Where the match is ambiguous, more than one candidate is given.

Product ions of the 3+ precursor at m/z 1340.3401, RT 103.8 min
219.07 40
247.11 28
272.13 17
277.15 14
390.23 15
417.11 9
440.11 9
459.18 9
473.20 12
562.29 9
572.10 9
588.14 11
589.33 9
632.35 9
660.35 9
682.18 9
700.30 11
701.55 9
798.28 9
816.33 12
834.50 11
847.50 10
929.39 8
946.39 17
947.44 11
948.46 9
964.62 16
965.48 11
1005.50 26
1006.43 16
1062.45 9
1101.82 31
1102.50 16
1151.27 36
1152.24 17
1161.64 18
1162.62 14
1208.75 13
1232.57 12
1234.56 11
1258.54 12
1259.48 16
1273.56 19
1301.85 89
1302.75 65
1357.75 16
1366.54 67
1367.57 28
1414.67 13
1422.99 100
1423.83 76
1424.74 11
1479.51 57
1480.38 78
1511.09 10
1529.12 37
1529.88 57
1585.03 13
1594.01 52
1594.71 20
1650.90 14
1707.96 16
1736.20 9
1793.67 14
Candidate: FVSTNGNLEVILEGEDVSGEIRTQEVAN(+0.98)AASQVAAFPR
ID confidence: doubtful, 25%
Could also be: FVSTNGNLEVILEGEDVSGEIRTQEVANAASQ(+0.98)VAAFPR (doubtful, 10%)
The fragments leave the site open.
Neutral mass: 4017.998 Da
Fragment ions under the best match: y2 (272.13), y6 (660.35), y9 (946.39), y22 2+ (1151.27), y24 2+ (1273.56), y25 2+ (1301.85), y26 2+ (1366.54), y27 2+ (1422.99), y28 2+ (1479.51), y29 2+ (1529.12), y30 2+ (1594.01), y33 2+ (1736.20), y36 3+ (1258.54), b2 (247.11), y4-NH3 (473.20), y9-NH3 (929.39), y26-H2O 2+ (1357.75), b8-NH3 (816.33), a2 (219.07), b4-H2O or b8 2+ (417.11), b6-H2O or b11 2+ (588.14), b21 2+ or y21 2+ (1101.82), y9 iso1 (947.44)

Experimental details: Enzyme used for proteolysis: trypsin. MS2 spectra: HCD, acquired on Orbitrap Fusion. Fragment tolerance: 0.5 m/z.